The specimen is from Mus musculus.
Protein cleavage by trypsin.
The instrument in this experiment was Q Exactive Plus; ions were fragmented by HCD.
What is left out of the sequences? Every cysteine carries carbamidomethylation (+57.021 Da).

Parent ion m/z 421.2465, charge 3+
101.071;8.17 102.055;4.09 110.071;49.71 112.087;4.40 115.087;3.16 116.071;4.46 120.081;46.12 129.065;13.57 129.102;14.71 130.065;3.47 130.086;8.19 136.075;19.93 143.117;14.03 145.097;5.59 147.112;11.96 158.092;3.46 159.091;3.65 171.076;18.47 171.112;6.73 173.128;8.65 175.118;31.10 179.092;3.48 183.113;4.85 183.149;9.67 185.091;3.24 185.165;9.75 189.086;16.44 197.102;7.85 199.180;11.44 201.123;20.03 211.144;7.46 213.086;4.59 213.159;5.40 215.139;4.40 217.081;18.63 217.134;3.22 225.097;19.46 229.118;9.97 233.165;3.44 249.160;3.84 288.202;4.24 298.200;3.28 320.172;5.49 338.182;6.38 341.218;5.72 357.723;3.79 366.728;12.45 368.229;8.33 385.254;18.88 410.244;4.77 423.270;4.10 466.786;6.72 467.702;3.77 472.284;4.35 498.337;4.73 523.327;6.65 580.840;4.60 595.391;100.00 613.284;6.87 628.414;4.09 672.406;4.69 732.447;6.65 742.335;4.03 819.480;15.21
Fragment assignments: y_1+ +R (175.118), y_2+ +L (288.202), y_3+ +P (385.254), y_4+ +L (498.337), y_5+ +P (595.391), y_5++ (298.200), y_6+ +H (732.447), y_6++ (366.728), y_7+ +S (819.480), y_7++ (410.244), y_8++ +L (466.786), y_9++ +L (523.327), y_10++ +D (580.840), b_2+ +TD (217.081), y_1-NH3+ (158.092), y_3-NH3+ (368.229), a_2+ (189.086), internal LS-CO (173.128), internal LS-H2O (183.113), internal PL-CO (183.149), internal SH-CO (197.102), internal LS (201.123), internal PL (211.144), internal SH (225.097), internal DL (229.118), internal LSH-H2O (320.172), internal LSH (338.182), imm(H) (110.071), imm(R-NH3) (112.087)
What it could be: {"TDLLSHPLPLR": "99%"}
PTMs: none; Elemental formula: C57H96N16O16; Monoisotopic mass: 1260.7190 Da; Precursor error: -1.1 ppm; Backbone bonds with an ion: 10 of 10; Specificity: one end was not made by the enzyme; Residues whose order the peaks leave open: none